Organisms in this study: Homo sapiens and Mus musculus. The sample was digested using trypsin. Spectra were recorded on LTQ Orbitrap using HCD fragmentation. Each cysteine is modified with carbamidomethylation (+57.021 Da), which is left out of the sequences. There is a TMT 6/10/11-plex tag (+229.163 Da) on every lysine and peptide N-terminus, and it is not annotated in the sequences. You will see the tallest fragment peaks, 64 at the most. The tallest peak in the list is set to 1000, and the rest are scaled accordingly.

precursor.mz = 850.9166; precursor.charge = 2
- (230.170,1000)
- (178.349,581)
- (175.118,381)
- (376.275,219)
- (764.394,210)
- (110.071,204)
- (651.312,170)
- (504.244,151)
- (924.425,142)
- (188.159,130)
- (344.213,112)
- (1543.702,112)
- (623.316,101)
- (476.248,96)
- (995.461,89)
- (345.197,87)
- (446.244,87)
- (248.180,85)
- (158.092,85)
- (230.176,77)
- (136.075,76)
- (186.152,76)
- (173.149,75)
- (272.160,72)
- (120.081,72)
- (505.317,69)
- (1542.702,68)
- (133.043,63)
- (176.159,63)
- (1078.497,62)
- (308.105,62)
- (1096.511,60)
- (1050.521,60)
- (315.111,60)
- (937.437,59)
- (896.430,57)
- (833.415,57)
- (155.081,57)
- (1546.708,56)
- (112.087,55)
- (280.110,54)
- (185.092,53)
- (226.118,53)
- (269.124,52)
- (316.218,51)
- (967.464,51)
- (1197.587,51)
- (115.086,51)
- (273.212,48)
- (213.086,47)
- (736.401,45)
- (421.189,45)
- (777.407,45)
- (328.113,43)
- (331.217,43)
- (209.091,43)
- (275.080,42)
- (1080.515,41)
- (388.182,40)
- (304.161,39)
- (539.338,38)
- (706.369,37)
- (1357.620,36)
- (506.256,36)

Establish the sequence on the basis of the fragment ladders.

Converting the precursor at m/z 850.9166 (2+) to neutral mass gives 1699.819 Da.

The y ions, taken from the C-terminus, build up from water plus a proton (19.018):
y1 175.118: +156.100 = R
y2 304.161: +129.043 = E
y4 506.256: +202.095 = a gap consistent with A + M, or T + T
y6 706.369: +200.113 = a gap consistent with L/I + S, or T + V
y7 777.407: +71.038 = A
y8 937.437: +160.030 = C(+57.02)
y9 1050.521: +113.084 = L/I
y10 1197.587: +147.066 = F
y11 1357.620: +160.033 = C(+57.02)
Last y ion to MH+: 343.21 = N with the terminal +229.16

For the b series, read from the N-terminus and start from a proton (1.007):
b1 344.213: +343.206 = N with the terminal +229.16
b2 504.244: +160.031 = C(+57.02)
b3 651.312: +147.068 = F
b4 764.394: +113.082 = L/I
b5 924.425: +160.031 = C(+57.02)
b6 995.461: +71.036 = A
b7 1096.511: +101.050 = T

b 1096.511 plus y 506.256 differs from the neutral mass plus two protons by 99.07 = V

What the steps support is NCFLCATV(202.095 Da)ER; they leave the rest open. I and L are not distinguished.

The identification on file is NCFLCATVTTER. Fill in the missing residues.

TT accounts for the 202.095 gap (calc. 202.095).
Its calculated mass is 1699.822 Da, and the precursor gives 1699.819.

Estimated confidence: firm
Fragment matches: 112.09 [immonium R-NH3] | 120.08 [immonium F] | 133.04 [immonium C(cam)] | 158.09 [y1-NH3] | 175.12 [y1] | 230.17 [tag ion] | 272.16 [ATV internal] | 304.16 [y2] | 316.22 [a1] | 344.21 [b1] | 388.18 [y3-NH3] | 421.19 [CFL internal] | 476.25 [a2] | 504.24 [b2] | 506.26 [y4] | 623.32 [a3] | 651.31 [b3] | 706.37 [y6] | 736.40 [a4] | 764.39 [b4] | 777.41 [y7] | 896.43 [a5] | 924.43 [b5] | 937.44 [y8] | 967.46 [a6] | 995.46 [b6] | 1050.52 [y9] | 1078.50 [b7-H2O] | 1096.51 [b7] | 1197.59 [y10] | 1357.62 [y11]